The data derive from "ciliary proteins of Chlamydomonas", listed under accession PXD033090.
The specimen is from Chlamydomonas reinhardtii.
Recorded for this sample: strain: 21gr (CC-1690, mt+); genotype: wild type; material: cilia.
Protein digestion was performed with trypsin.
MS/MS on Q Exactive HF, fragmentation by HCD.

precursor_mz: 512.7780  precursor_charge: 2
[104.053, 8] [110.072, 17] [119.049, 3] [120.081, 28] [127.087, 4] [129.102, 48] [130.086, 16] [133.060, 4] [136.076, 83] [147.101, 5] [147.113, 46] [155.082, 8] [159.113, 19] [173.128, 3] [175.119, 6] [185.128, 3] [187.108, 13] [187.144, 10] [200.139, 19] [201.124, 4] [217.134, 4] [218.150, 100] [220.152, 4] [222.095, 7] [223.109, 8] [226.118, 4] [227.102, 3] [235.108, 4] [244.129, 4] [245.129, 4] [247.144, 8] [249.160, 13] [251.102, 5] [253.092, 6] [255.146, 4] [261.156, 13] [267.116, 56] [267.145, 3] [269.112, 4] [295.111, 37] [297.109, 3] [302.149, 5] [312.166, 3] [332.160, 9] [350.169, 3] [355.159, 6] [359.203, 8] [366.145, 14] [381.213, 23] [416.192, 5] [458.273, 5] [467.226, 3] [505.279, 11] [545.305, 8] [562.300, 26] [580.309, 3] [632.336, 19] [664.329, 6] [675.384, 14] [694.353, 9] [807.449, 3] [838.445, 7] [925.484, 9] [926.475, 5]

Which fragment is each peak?
y1+ at 147.113, y2+ at 261.156, y4+ at 505.279, y5+ at 562.300, y6+ at 675.384, y7+ at 838.445, y8+ at 925.484, b2+ at 187.108, b3+ at 350.169, y1-H2O+ at 129.102, y1-NH3+ at 130.086, y2-NH3+ at 244.129, b3-H2O+ at 332.160, a2+ at 159.113, internal GPF at 302.149, internal GPFN at 416.192, imm F at 120.081, imm Y at 136.076

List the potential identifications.
VSYLGPFNK
Probability correct: 99%
Alternative assignments: none found

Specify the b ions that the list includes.
b2 and b3.

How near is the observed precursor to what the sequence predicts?
Calc. m/z 512.7767, error +2.5 ppm.

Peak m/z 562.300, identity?
What appears at m/z 562.300 is y5+, namely the last 5 residues (GPFNK), charge 1+.

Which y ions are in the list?
y1, y2, y4, y5, y6, y7 and y8.